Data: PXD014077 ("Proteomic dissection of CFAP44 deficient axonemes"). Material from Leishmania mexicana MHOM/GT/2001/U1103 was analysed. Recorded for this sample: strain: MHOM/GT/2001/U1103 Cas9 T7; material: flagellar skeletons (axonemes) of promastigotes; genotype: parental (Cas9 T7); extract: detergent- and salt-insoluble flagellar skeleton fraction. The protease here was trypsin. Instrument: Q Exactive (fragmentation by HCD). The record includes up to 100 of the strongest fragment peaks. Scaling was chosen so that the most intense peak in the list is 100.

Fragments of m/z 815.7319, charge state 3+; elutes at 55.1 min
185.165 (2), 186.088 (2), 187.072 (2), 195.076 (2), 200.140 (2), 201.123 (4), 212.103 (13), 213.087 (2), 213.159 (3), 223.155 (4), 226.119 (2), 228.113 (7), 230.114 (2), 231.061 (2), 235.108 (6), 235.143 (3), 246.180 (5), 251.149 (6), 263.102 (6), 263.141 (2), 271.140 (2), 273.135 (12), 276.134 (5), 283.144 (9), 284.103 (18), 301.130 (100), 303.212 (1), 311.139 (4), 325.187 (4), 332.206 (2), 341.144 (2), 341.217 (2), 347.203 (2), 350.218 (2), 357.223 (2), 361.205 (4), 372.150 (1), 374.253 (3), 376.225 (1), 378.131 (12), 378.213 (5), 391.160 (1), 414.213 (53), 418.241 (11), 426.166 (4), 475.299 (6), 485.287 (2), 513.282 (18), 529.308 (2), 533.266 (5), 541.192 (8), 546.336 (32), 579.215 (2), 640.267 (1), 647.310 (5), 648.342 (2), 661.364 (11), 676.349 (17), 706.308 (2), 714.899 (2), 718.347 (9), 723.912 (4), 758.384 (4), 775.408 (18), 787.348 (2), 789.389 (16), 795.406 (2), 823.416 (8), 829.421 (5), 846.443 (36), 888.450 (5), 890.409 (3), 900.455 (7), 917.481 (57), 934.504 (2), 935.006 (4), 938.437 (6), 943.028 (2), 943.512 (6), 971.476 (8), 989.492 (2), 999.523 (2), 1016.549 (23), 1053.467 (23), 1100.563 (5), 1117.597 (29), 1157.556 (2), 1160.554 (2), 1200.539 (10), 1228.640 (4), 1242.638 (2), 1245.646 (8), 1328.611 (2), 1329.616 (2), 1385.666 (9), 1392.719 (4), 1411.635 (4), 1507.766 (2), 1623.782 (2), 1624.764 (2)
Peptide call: YHIVYFDDFQTVAANDATARK, probability 99%
Elemental formula: C111H161N29O34; Precursor error: -0.9 ppm; Explained intensity: 78%; Protein match: Cytochrome c oxidase subunit IV (LMXM_12_0670, E9ANZ4); Order not fixed by the main ion series: Y1-H2, R20-K21
What each peak is: 303.212 -> y2+ | 374.253 -> y3+ | 475.299 -> y4+ | 546.336 -> y5+ | 661.364 -> y6+ | 775.408 -> y7+ | 846.443 -> y8+ | 917.481 -> y9+ | 1016.549 -> y10+ | 1117.597 -> y11+ | 1245.646 -> y12+ | 1392.719 -> y13+ | 1507.766 -> y14+ | 301.130 -> b2+ | 414.213 -> b3+ | 513.282 -> b4+ | 676.349 -> b5+ | 823.416 -> b6+ | 938.437 -> b7+ | 1053.467 -> b8+ | 1200.539 -> b9+ | 357.223 -> y3-NH3+ | 529.308 -> y5-NH3+ | 758.384 -> y7-NH3+ | 829.421 -> y8-NH3+ | 900.455 -> y9-NH3+ | 999.523 -> y10-NH3+ | 1100.563 -> y11-NH3+ | 1228.640 -> y12-NH3+ | 1411.635 -> b11-H2O+ | 273.135 -> a2+ | 485.287 -> a4+ | 185.165 -> IV-CO internal | 186.088 -> AN internal | 187.072 -> DA internal | 201.123 -> TV internal | 212.103 -> QT-H2O internal | 213.159 -> IV internal | 223.155 -> HI-CO internal | 230.114 -> QT internal | 231.061 -> DD internal | 235.108 -> FD-CO internal | 235.143 -> VY-CO internal | 251.149 -> HI internal | 263.102 -> FD internal | 263.141 -> VY internal | 276.134 -> FQ internal | 283.144 -> YF-CO internal | 311.139 -> YF internal | 350.218 -> HIV internal | 372.150 -> AAND internal | 376.225 -> IVY internal | 378.131 -> FDD internal | 391.160 -> DFQ internal | 426.166 -> YFD internal | 541.192 -> YFDD internal